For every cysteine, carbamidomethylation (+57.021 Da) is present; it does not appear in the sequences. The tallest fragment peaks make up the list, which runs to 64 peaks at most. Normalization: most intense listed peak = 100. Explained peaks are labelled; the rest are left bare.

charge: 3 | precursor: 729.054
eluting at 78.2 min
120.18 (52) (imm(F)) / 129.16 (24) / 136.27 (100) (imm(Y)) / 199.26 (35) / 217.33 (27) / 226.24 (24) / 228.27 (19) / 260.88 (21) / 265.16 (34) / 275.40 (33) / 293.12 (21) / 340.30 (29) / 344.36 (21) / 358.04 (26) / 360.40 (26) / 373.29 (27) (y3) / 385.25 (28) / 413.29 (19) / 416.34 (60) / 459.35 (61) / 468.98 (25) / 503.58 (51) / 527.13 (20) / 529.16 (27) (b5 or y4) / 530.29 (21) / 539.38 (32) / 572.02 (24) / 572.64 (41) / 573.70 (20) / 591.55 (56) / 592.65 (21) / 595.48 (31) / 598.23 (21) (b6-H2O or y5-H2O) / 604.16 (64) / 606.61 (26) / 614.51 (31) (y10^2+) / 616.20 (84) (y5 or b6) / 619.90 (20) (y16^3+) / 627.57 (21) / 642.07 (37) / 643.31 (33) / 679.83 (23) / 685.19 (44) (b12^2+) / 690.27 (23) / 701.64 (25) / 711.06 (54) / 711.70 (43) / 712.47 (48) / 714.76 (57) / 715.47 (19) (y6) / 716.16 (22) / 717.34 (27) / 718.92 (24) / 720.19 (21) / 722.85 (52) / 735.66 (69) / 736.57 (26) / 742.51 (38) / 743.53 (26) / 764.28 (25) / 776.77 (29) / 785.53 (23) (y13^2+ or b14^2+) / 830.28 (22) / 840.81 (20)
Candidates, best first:
* SQLISSREGYTFTVSRTPR (95%)
Molecular formula: C94H153N29O31
Monoisotopic mass: 2184.1287 Da
Bonds covered: 5 of 18
Residues whose order the peaks leave open: S1-L3, I4-G9, Y10-F12, V14-R16, T17-R19

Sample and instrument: The study's record names Homo sapiens and Mus musculus. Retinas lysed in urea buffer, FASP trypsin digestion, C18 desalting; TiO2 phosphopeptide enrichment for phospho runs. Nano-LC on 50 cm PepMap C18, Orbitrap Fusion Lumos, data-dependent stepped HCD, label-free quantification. The sample: genotype: Abca4-/-Rdh8-/- double knockout; material: retina. The proteins had been digested by trypsin. Mass spectrometer Orbitrap Fusion Lumos, fragmentation HCD. Fragment tolerance: 0.5 m/z.